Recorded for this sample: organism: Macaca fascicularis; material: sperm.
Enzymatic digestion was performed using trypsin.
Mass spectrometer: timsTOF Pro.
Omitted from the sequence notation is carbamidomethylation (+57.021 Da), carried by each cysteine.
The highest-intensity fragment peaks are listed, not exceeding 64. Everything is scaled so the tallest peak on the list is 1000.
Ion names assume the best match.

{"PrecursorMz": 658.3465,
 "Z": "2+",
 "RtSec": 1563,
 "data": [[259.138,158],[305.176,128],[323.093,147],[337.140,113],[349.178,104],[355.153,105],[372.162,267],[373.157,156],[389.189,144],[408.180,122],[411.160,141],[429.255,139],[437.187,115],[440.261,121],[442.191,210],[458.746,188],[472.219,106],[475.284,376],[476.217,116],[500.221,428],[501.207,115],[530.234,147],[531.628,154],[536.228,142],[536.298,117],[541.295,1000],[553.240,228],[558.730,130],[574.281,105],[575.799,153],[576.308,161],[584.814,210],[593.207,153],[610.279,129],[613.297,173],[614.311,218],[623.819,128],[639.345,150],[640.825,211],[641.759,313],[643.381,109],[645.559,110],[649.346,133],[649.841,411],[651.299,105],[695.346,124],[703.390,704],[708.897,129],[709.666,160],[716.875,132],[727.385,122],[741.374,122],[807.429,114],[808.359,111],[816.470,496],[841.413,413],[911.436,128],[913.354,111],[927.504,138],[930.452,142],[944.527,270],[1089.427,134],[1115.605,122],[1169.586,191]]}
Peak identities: 541.30 [y9++], 703.39 [y6], 816.47 [y7], 500.22 [b4], 841.41 [b7], 649.84 [p-NH3++], 475.28 [y4], 944.53 [y8], 372.16 [b3], 584.81 [y10++], 1169.59 [b10], 613.30 [b5], 576.31 [y10-NH3++], 575.80 [y10-H2O++], 927.50 [y8-NH3], 649.35 [p-H2O++]
Best candidate: FSHQLLDSLQK, 99%
Mods: none | Calculated mass: 1314.6932 Da | Precursor mass error: -11.2 ppm | Bonds covered: 7 of 10 | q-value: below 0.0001 | Precursor neutral mass: 1314.678 Da | Cleavage: one end was not made by the enzyme | Order not shown by the fragments: L6-D7, S8-Q10